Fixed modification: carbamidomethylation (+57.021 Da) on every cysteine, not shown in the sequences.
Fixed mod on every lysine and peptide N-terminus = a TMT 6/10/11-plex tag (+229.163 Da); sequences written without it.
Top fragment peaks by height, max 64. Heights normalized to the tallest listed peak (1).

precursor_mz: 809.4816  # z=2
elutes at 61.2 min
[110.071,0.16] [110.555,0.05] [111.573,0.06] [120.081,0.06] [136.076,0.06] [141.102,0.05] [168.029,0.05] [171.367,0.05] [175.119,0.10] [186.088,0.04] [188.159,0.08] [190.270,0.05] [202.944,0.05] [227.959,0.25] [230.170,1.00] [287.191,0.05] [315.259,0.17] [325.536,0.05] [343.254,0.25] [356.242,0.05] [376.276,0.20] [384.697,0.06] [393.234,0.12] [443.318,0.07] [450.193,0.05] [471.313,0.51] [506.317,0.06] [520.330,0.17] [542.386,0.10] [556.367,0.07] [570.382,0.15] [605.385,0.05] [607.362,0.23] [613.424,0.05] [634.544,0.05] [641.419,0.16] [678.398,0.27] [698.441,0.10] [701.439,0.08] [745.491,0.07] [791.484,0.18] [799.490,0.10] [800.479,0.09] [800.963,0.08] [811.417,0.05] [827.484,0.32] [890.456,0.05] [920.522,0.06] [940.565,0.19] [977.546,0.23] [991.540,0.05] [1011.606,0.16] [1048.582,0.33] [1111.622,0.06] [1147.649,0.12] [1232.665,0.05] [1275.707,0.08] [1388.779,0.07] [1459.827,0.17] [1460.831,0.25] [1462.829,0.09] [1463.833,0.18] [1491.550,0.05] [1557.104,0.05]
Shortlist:
  LQVAGEIASGSK - 99%
Mods: only the fixed ones
Formula: C65[13C]8H126N16[15N]2O22
Calculated mass: 1616.9503 Da
Precursor mass error: -1.0 ppm
Intensity explained: 64%
Cleavages seen: 10 of 11
Precursor neutral mass: 1616.949 Da
Fragment matches: y1 = 376.276, y3 = 520.330, y4 = 607.362, y5 = 678.398, y6 = 791.484, y7 = 920.522, y8 = 977.546, y9 = 1048.582, y10 = 1147.649, y11 = 1275.707, b1 = 343.254, b2 = 471.313, b3 = 570.382, b4 = 641.419, b5 = 698.441, b6 = 827.484, b7 = 940.565, b8 = 1011.606, a1 = 315.259, a2 = 443.318, a3 = 542.386, a4 = 613.424, a6 = 799.490, prec-18^2+ = 800.479, prec-17^2+ = 800.963, whole tag = 230.170

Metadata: The sample was obtained from Drosophila melanogaster. Experimental condition: material: embryos; time: 18-24 h after egg laying; extract: anti-HA immunoprecipitation; mixed conditions: BRWD3-HA IP and Oregon-R control IP, 3 replicates each. The proteins were cleaved with trypsin. Acquisition: HCD on Orbitrap Fusion.